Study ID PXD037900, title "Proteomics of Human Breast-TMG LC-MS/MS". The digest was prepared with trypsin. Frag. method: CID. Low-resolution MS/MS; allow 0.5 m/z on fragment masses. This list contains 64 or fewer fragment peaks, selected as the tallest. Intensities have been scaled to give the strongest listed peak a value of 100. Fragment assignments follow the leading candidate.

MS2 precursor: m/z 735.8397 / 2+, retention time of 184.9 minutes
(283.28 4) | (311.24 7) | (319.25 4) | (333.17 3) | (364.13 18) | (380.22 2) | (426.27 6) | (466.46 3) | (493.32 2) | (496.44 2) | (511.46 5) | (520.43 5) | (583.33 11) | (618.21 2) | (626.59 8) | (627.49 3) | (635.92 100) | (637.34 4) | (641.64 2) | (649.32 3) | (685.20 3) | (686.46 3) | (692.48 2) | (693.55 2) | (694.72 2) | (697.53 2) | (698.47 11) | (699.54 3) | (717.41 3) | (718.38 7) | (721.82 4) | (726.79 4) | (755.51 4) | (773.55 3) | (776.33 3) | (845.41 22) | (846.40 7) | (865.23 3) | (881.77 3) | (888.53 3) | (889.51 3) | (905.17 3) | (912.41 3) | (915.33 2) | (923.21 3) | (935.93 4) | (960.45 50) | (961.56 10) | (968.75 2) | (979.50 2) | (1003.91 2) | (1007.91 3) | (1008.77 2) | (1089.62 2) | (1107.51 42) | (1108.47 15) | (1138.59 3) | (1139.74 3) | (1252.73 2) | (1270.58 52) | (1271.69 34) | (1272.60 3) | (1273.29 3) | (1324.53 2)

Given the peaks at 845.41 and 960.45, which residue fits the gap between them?
The gap amounts to 115.04; the matching residue is aspartate (D) at residue mass 115.03.

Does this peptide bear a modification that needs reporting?
None.

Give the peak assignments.
635.92 y10²⁺
1270.58 y10
960.45 y8
1107.51 y9
1271.69 y10+i
845.41 y7
364.13 b3
1108.47 y9+i
698.47 y6
583.33 y5
961.56 y8+i
846.40 y7+i
1138.59 b9
888.53 b7
333.17 y3
699.54 y6+i
1324.53 b11
493.32 b4-H2O

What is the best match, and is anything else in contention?
SIYFDFDSYSVK
ID confidence: very high

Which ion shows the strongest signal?
The ion y10²⁺ accounts for m/z 635.92: the last 10 residues (YFDFDSYSVK), charge 2+.

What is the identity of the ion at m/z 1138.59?
The ion b9 gives the peak at m/z 1138.59; it corresponds to the first 9 residues (SIYFDFDSY), charge 1+.

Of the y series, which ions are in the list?
y3, y5, y6, y7, y8, y9 and y10.